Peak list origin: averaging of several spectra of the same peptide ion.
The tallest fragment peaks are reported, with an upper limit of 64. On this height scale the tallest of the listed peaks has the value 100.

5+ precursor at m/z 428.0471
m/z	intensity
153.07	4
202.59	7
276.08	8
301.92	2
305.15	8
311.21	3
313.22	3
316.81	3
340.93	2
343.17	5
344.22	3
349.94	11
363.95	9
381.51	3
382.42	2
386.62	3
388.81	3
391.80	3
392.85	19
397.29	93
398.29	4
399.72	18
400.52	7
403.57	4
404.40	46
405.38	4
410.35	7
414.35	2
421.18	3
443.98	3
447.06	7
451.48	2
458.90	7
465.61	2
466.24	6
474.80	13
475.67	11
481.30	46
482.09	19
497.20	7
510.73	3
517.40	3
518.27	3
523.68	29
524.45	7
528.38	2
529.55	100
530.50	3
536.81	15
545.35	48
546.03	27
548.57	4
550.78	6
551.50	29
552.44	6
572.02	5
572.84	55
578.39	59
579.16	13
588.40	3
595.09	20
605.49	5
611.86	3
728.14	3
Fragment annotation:
399.72	y4^2+
481.30	y5^2+ +Y
545.35	y6^2+ +Q
363.95	y6^3+
595.09	y7^2+ +V
397.29	y7^3+
529.55	y11^3+
578.39	y12^3+ +F
404.40	b1 +(+304.21)-V
551.50	b2 +F
474.80	b6^2+
405.38	b1 iso1
552.44	b2 iso1
ID: (+304.21)-VFPNGEVQYLHPK(+304.21)
Chance of being right: 0.99
Alternatives: none close
Share of listed intensity explained: 57%; Cleavages seen: 6 of 12

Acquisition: In terms of species, the sample is from Arabidopsis thaliana. Fragmented by CID. The fragment scans are low resolution (about ±0.5 m/z).